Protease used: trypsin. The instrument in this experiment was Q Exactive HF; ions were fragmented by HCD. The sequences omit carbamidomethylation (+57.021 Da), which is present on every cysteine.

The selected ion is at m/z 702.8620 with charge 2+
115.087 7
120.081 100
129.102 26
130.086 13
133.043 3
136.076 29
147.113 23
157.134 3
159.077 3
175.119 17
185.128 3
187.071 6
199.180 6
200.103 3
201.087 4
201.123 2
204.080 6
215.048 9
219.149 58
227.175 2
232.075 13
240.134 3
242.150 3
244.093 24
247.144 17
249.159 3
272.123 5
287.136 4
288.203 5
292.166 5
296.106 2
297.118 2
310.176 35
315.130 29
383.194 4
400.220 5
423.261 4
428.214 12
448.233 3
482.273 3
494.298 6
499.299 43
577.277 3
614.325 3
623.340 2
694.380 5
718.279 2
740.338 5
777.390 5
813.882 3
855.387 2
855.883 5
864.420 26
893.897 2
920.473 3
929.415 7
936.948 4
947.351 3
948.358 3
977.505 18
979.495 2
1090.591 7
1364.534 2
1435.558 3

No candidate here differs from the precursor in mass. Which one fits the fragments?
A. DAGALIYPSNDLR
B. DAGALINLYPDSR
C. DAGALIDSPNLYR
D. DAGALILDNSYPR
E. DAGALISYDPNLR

E, sequence DAGALISYDPNLR. b and y ions that find a matching peak: 9 for A, 8 for B, 8 for C, 8 for D and 12 for E.

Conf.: 0.99
Peak assignments:
- 136.076: imm(Y)
- 159.077: a(2)
- 175.119: y(1)
- 187.071: b(2)
- 200.103: AGA internal
- 242.150: GAL internal
- 244.093: b(3)
- 287.136: a(4)
- 288.203: y(2)
- 297.118: b(4)-H2O
- 315.130: b(4)
- 400.220: a(5)
- 428.214: b(5)
- 482.273: y(4)-NH3
- 499.299: y(4)
- 614.325: y(5)
- 777.390: y(6)
- 864.420: y(7)
- 977.505: y(8)
- 1090.591: y(9)